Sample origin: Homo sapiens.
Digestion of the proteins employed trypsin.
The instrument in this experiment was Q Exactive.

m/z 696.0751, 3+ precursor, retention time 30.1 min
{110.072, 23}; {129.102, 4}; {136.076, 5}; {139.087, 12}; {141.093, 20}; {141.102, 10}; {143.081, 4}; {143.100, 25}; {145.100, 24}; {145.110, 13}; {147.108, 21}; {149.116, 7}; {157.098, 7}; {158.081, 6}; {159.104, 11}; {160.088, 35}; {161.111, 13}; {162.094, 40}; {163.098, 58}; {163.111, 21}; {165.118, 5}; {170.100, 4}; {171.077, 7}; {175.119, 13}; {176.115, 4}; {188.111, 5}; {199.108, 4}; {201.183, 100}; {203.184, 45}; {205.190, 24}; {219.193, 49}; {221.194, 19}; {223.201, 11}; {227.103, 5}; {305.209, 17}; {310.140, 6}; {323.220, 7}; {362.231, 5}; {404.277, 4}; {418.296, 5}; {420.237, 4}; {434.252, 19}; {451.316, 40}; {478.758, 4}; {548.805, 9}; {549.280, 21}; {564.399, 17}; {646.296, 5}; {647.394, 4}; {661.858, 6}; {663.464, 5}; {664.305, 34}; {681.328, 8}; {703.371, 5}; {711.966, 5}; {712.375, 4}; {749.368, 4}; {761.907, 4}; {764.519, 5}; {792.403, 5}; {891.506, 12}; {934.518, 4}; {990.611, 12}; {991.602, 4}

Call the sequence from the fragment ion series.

Charge 3+ and m/z 696.0751 put the neutral mass of the precursor at 2085.203 Da.

From a start of water plus a proton (19.018), the y ions read from the C-terminal end:
y1 451.316: +432.298 = K(+304.21)
y2 564.399: +113.083 = L/I
y3 663.464: +99.065 = V
y4 764.519: +101.055 = T
y6 990.611: +226.092 = a gap that fits E + P (order open)
Mass difference, last y ion to MH+: 1095.60 = a gap of unknown composition

b ladder from the N-terminus, baseline proton = 1.007:
b1 434.252: +433.245 = E with the terminal +304.21
b2 549.280: +115.028 = D
b3 664.305: +115.025 = D

Joining the ladders at b 664.305 and y 990.611: 432.30 = K(+304.21)

What the steps support is [iTRAQ8plex]-EDDK[iTRAQ8plex](226.092 Da)TVLK[iTRAQ8plex]; they leave the rest open. Any L could be I.

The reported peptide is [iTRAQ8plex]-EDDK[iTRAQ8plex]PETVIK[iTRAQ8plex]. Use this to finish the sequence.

PE weighs 226.095, for the gap of 226.092.
Total: 2085.209 Da calculated, 2085.203 Da from the precursor.

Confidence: 0.99
Labelled peaks:
- 305.209: tag ion
- 434.252: b_1
- 451.316: y_1
- 548.805: b_4++
- 549.280: b_2
- 564.399: y_2
- 646.296: b_3-H2O
- 661.858: b_6++
- 663.464: y_3
- 664.305: b_3
- 703.371: b_7-H2O++
- 711.966: y_7++
- 712.375: b_7++
- 761.907: b_8++
- 764.519: y_4
- 990.611: y_6